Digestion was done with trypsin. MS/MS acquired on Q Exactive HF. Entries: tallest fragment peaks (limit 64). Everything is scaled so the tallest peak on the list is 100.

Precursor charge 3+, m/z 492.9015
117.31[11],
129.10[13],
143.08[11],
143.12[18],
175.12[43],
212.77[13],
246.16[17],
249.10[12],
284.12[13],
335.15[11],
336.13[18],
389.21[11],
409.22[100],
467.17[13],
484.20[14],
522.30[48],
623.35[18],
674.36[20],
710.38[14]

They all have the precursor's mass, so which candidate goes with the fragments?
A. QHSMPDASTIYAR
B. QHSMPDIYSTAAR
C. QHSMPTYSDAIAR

The answer is A. Tally of matched b and y ions: 7 for A, 3 for B and 3 for C.

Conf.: firm
Labelled peaks: 175.12 y1+, 246.16 y2+, 249.10 b2-NH3+, 284.12 PDA internal, 335.15 b3-H2O+, 336.13 b3-NH3+, 409.22 y3+, 467.17 b4-NH3+, 484.20 b4+, 522.30 y4+, 623.35 y5+, 710.38 y6+